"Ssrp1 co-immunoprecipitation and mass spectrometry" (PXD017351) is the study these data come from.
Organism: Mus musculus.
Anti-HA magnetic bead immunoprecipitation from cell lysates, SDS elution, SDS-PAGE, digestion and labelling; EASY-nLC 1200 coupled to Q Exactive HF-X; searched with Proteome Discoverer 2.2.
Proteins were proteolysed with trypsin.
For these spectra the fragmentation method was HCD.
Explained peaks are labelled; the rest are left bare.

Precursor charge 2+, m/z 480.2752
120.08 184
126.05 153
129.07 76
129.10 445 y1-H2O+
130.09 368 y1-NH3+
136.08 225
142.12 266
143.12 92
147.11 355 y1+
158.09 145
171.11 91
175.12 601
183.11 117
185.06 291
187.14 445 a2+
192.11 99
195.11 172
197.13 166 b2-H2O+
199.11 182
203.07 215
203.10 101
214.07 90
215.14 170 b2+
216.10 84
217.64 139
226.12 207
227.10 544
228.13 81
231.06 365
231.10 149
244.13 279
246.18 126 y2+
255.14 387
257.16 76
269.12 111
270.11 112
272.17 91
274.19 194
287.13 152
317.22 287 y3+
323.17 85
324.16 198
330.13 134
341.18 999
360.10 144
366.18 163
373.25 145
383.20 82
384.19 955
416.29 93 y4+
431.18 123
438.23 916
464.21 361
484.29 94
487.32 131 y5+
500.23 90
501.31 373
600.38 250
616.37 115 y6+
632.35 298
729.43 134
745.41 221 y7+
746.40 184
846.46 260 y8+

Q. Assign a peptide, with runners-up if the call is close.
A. ITEEAVAVK (99%)
Probably co-isolated: DDEVQVVR [z=2] - y1+ 175.12, b2+ 231.06, y2+ 274.19, y3+ 373.25, y4+ 501.31, y5+ 600.38, y6+ 729.43